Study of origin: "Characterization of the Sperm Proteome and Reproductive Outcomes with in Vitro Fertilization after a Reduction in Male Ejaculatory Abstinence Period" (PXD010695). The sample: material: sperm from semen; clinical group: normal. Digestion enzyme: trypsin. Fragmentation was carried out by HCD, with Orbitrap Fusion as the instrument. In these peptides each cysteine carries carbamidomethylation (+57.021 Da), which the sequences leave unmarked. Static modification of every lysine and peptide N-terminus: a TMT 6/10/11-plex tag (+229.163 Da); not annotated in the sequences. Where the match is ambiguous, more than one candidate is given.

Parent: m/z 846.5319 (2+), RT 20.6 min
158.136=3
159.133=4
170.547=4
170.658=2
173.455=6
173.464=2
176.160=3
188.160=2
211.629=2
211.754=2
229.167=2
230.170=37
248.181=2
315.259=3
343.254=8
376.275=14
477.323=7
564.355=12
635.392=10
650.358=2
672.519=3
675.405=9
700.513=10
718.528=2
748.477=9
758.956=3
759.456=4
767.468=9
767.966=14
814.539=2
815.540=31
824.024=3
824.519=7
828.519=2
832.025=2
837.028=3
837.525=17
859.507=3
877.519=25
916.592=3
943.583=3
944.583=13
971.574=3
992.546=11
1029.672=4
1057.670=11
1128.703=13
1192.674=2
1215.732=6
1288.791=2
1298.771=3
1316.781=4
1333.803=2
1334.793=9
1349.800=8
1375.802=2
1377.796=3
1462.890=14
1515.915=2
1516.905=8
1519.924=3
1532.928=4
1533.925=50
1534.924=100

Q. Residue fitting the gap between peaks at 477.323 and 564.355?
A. For a gap of 87.032, the match is serine (S), with residue mass 87.032.

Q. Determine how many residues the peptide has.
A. A total of 9 residues.

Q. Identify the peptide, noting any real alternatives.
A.
  LKDELASTK	confident

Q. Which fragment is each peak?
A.
230.170 intact tag
315.259 a(1)
343.254 b(1)
376.275 y(1)
477.323 y(2)
564.355 y(3)
635.392 y(4)
672.519 a(2)
675.405 y(8)^2
700.513 b(2)
748.477 y(5)
815.540 b(3)
837.525 precursor-18^2
859.507 y(6)-18
877.519 y(6)
916.592 a(4)
944.583 b(4)
992.546 y(7)
1029.672 a(5)
1057.670 b(5)
1128.703 b(6)
1215.732 b(7)
1288.791 a(8)
1298.771 b(8)-18
1316.781 b(8)
1349.800 y(8)